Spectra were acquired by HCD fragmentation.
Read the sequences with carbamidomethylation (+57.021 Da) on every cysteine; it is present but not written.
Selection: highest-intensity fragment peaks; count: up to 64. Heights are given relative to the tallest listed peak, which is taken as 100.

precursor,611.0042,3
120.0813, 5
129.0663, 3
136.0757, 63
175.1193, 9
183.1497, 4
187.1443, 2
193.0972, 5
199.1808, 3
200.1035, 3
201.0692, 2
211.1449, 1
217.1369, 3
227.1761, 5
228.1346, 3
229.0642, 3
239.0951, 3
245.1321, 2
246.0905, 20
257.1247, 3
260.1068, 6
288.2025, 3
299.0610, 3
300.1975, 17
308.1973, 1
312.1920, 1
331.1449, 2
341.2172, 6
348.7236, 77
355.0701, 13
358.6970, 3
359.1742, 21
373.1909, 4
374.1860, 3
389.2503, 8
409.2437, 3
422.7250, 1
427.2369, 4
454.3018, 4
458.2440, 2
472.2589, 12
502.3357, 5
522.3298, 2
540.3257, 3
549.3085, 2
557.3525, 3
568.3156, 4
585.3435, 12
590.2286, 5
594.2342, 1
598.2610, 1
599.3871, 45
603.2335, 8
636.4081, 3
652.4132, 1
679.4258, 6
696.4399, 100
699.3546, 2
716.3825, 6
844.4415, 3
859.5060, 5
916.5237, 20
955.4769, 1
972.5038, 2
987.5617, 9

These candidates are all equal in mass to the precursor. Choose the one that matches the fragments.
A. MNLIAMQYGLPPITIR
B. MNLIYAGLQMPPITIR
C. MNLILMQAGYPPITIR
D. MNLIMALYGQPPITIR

C
Matched b and y ions by option: 11 for A, 11 for B, 18 for C and 11 for D.

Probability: 0.99
Fragment ions: y1 = 175.12, y2 = 288.20, y3 = 389.25, y4 = 502.34, y5 = 599.39, y5(2+) = 300.20, y6 = 696.44, y6(2+) = 348.72, y7 = 859.51, y8 = 916.52, y9 = 987.56, b2 = 246.09, b3 = 359.17, b4 = 472.26, b5 = 585.34, b6 = 716.38, b7 = 844.44, b9 = 972.50, y10-H2O(2+) = 549.31, b2-NH3 = 229.06, b5-NH3 = 568.32, b6-NH3 = 699.35, b9-NH3 = 955.48, AG internal = 129.07, PI-CO internal = 183.15, LI-CO internal = 199.18, QA internal = 200.10, PI internal = 211.14, LM-CO internal = 217.14, LI internal = 227.18, NL internal = 228.13, LM internal = 245.13, QAG internal = 257.12, MQ internal = 260.11, PPI internal = 308.20, PIT internal = 312.19, MQA internal = 331.14, NLI internal = 341.22, LMQ internal = 373.19, PPIT internal = 409.24, NLIL internal = 454.30, PPITI internal = 522.33, imm(Y) = 136.08